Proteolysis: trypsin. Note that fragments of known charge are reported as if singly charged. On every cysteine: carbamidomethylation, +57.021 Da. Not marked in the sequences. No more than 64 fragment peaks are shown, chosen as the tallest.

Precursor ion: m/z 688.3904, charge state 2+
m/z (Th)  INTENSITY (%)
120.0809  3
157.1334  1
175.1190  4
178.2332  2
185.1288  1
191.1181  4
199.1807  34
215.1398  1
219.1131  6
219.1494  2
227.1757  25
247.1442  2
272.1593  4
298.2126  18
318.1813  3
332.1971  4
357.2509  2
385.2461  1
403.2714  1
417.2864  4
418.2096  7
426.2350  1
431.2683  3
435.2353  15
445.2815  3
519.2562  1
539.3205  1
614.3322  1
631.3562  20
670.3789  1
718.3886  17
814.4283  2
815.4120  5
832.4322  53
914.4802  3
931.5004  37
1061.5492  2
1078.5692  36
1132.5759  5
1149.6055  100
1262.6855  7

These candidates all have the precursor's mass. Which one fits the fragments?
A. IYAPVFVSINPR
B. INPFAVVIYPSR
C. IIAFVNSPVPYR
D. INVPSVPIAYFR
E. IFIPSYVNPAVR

Which one? C, IIAFVNSPVPYR. The matched b and y ions number 2 for A, 2 for B, 12 for C, 2 for D and 2 for E.

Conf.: secure
Matched peaks: 175.1190 -> y1, 435.2353 -> y3, 631.3562 -> y5, 718.3886 -> y6, 832.4322 -> y7, 931.5004 -> y8, 1078.5692 -> y9, 1149.6055 -> y10, 1262.6855 -> y11, 227.1757 -> b2, 298.2126 -> b3, 445.2815 -> b4, 418.2096 -> y3-NH3, 614.3322 -> y5-NH3, 814.4283 -> y7-H2O, 815.4120 -> y7-NH3, 914.4802 -> y8-NH3, 1061.5492 -> y9-NH3, 1132.5759 -> y10-NH3, 199.1807 -> a2, 417.2864 -> a4, 157.1334 -> internal IA-CO, 185.1288 -> internal IA, 191.1181 -> internal AF-CO, 219.1131 -> internal AF, 219.1494 -> internal FV-CO, 247.1442 -> internal FV, 318.1813 -> internal AFV, 332.1971 -> internal IAF, 431.2683 -> internal IAFV, 120.0809 -> immonium F